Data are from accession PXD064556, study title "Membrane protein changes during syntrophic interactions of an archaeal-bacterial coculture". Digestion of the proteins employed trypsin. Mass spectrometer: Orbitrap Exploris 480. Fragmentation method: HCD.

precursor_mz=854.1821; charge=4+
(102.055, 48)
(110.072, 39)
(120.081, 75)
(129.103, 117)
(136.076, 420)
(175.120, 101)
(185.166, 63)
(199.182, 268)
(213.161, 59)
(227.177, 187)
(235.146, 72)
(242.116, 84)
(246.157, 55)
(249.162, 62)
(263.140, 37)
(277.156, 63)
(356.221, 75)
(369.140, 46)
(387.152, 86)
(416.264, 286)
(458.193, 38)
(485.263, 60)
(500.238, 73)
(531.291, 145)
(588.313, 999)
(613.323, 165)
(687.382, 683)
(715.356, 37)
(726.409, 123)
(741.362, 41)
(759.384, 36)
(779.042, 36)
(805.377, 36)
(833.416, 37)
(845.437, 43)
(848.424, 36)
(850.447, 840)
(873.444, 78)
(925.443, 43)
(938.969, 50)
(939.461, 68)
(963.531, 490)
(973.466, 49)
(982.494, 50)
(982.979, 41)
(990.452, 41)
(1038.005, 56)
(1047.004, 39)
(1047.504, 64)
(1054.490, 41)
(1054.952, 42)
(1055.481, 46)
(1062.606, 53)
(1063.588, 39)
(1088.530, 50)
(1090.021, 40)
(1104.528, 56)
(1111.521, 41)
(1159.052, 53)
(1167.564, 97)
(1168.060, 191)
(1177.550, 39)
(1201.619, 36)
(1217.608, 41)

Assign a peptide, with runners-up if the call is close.
IIEEQIQSYEQRVEMSETGTVLYVGDGIAR
Estimated confidence: confident, 99%

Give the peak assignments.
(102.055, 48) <imm. E>
(110.072, 39) <?>
(120.081, 75) <?>
(129.103, 117) <?>
(136.076, 420) <imm. Y>
(175.120, 101) <y1>
(185.166, 63) <int(VL-CO)>
(199.182, 268) <a2>
(213.161, 59) <int(VL)>
(227.177, 187) <b2>
(235.146, 72) <int(YV-CO)>
(242.116, 84) <?>
(246.157, 55) <y2>
(249.162, 62) <int(LY-CO)>
(263.140, 37) <int(YV)>
(277.156, 63) <int(LY)>
(356.221, 75) <b3>
(369.140, 46) <int(EEQ-H2O)>
(387.152, 86) <int(EEQ)>
(416.264, 286) <y4>
(458.193, 38) <?>
(485.263, 60) <b4>
(500.238, 73) <int(IEEQ)>
(531.291, 145) <y5>
(588.313, 999) <y6>
(613.323, 165) <b5>
(687.382, 683) <y7>
(715.356, 37) <?>
(726.409, 123) <b6>
(741.362, 41) <?>
(759.384, 36) <b12^2>
(779.042, 36) <?>
(805.377, 36) <?>
(833.416, 37) <y8-NH3>
(845.437, 43) <?>
(848.424, 36) <?>
(850.447, 840) <y8>
(873.444, 78) <b14^2>
(925.443, 43) <?>
(938.969, 50) <b15^2>
(939.461, 68) <?>
(963.531, 490) <y9>
(973.466, 49) <?>
(982.494, 50) <?>
(982.979, 41) <?>
(990.452, 41) <?>
(1038.005, 56) <b17-H2O^2>
(1047.004, 39) <b17^2>
(1047.504, 64) <b17^2+i>
(1054.490, 41) <?>
(1054.952, 42) <?>
(1055.481, 46) <?>
(1062.606, 53) <y10>
(1063.588, 39) <?>
(1088.530, 50) <b18-H2O^2>
(1090.021, 40) <?>
(1104.528, 56) <?>
(1111.521, 41) <?>
(1159.052, 53) <?>
(1167.564, 97) <b20-H2O^2>
(1168.060, 191) <b20-H2O^2+i>
(1177.550, 39) <?>
(1201.619, 36) <?>
(1217.608, 41) <?>

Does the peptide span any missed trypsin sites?
The missed-cleavage count is 1, with no cut after R12.